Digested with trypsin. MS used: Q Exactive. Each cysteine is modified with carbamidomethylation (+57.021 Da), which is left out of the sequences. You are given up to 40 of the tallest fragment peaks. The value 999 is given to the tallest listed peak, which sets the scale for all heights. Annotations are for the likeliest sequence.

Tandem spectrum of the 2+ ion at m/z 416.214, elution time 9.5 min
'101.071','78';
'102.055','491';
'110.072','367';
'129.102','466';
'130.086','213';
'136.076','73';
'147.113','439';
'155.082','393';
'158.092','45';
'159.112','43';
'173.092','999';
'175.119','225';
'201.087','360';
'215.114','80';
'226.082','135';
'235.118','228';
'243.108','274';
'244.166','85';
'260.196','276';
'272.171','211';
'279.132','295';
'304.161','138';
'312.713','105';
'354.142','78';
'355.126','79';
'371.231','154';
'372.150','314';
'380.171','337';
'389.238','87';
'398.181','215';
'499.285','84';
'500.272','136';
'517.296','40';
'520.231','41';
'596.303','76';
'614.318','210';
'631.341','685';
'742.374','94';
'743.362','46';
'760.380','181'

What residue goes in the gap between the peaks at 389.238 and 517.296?
The observed gap, 128.058, agrees with the residue mass of glutamine (Q), 128.059.

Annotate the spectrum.
| m/z | ion |
|---|---|
| 147.113 | y1 |
| 260.196 | y2 |
| 389.238 | y3 |
| 517.296 | y4 |
| 631.341 | y5 |
| 760.380 | y6 |
| 201.087 | b2 |
| 129.102 | y1-H2O |
| 130.086 | y1-NH3 |
| 371.231 | y3-H2O |
| 499.285 | y4-H2O |
| 500.272 | y4-NH3 |
| 614.318 | y5-NH3 |
| 742.374 | y6-H2O |
| 743.362 | y6-NH3 |
| 173.092 | a2 |
| 215.114 | internal NQ-CO |
| 243.108 | internal NQ |
| 354.142 | internal ENQ-H2O |
| 372.150 | internal ENQ |
| 101.071 | immonium Q |
| 102.055 | immonium E |

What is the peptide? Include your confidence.
1. AENQELK (firm, 99%)

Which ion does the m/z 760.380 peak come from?
That peak, m/z 760.380, is y6: the last 6 residues (ENQELK), charge 1+.

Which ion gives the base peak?
m/z: 173.092 | Ion: a2 | Description: the first 2 residues (AE), charge 1+, minus CO

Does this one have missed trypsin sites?
The peptide contains none.

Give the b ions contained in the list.
b2.